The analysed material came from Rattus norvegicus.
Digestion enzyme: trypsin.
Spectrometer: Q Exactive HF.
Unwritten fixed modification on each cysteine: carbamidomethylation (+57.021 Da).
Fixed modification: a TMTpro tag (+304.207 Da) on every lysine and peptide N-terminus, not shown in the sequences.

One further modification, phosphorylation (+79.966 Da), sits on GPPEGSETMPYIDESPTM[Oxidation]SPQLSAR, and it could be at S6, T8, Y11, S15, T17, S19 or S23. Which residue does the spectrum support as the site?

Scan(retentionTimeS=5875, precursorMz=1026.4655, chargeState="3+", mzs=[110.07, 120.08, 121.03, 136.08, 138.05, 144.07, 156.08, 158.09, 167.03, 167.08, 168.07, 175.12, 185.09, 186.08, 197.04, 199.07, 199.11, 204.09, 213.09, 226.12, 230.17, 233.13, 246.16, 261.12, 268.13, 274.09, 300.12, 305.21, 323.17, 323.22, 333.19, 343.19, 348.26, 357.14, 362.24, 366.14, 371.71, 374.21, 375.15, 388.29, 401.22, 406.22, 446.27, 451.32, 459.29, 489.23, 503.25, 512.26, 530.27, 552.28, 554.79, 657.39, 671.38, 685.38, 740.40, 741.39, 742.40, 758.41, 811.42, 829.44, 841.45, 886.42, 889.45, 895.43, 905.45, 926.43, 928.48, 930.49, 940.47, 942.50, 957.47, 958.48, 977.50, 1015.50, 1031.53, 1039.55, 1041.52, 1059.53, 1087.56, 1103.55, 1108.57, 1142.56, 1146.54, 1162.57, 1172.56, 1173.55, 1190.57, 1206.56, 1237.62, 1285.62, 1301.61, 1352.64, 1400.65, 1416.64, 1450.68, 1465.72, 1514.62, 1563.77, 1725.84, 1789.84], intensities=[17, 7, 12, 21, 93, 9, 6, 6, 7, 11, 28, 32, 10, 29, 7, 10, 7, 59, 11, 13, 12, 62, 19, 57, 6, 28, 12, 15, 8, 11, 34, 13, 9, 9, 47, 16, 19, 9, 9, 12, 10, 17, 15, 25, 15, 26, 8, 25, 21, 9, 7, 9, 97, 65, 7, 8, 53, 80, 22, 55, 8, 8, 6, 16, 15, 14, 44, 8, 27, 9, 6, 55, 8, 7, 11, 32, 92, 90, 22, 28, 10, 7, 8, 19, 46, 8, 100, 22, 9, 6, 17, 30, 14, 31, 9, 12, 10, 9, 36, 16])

GPPEGSETMPYIDES[Phospho]PTM[Oxidation]SPQLSAR, modified at S15. Agreement with y10++ at 552.28 and y10 at 1103.55 is found for S15 but not for T17. The assignment to S15 agrees with b11 at 1450.68, y13 at 1514.62 and b12 at 1563.77, while the assignment to Y11 does not. ion(s): y7 at 758.41, y8 at 905.45 and y10 at 1103.55 | fits: S15 | does not fit: S19.

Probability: 0.99
Annotated peaks: 136.08: Imm-Y | 158.09: y1-NH3 | 167.08: internal-SP-H2O | 175.12: y1 | 185.09: internal-SP | 199.11: internal-PT | 226.12: internal-PQ | 233.13: internal-PY-CO | 246.16: y2 | 261.12: internal-PY | 305.21: intact tag | 333.19: y3 | 362.24: b1 | 374.21: internal-PYI | 375.15: internal-GSET | 446.27: y4 | 459.29: b2 | 489.23: internal-PYID | 552.28: y10++ | 657.39: a4 | 671.38: y6 | 685.38: b4 | 740.40: y7-H2O | 741.39: y7-NH3 | 742.40: b5 | 758.41: y7 | 811.42: b6-H2O | 829.44: b6 | 841.45: y8-CH4SO | 895.43: y16-H3PO4++ | 905.45: y8 | 930.49: a7 | 940.47: b7-H2O | 942.50: y9-CH4SO | 958.48: b7 | 1031.53: a8 | 1039.55: y10-CH4SO | 1041.52: b8-H2O | 1059.53: b8 | 1103.55: y10 | 1162.57: a9 | 1172.56: b9-H2O | 1190.57: b9 | 1301.61: y12-H3PO4 | 1416.64: y13-H3PO4 | 1450.68: b11 | 1514.62: y13 | 1563.77: b12 | 1789.84: b14-H2O